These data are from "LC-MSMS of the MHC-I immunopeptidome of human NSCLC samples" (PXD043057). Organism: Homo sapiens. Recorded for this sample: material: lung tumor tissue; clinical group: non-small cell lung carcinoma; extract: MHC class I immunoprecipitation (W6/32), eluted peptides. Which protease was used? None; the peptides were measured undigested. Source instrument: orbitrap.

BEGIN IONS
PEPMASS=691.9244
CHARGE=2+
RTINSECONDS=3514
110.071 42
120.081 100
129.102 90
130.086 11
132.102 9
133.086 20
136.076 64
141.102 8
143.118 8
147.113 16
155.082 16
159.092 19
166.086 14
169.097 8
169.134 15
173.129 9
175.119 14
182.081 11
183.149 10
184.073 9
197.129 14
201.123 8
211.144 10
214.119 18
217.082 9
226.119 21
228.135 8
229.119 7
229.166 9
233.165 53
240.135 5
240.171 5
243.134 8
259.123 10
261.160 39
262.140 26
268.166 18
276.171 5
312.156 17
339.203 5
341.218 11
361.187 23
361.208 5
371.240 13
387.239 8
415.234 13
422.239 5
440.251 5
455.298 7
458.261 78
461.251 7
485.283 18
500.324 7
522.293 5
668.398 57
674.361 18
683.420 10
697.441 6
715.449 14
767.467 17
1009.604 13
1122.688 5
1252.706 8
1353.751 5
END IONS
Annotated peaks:
147.113	y1
262.140	y2
361.208	y3
458.261	y4
668.398	y6
767.467	y7
1009.604	y9
1122.688	y10
261.160	b2
715.449	b6
129.102	y1-H2O
130.086	y1-NH3
440.251	y4-H2O
697.441	b6-H2O
233.165	a2
312.156	internal PVD
341.218	internal LIN
455.298	internal INKV
522.293	internal PLPVD
120.081	Imm-F
Likeliest peptide: FLINKVPLPVDK
Confidence: almost certain, 99%
Lower-ranked matches: nothing close
Modifications: none | Monoisotopic mass: 1381.8333 Da | Error: +0.7 ppm | Bonds covered: 8 of 11 | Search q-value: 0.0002 | Protein's organism: Homo sapiens | Measured neutral mass: 1381.834 Da | Order not fixed by the main ion series: F1-L2, N4-K5, P7-L8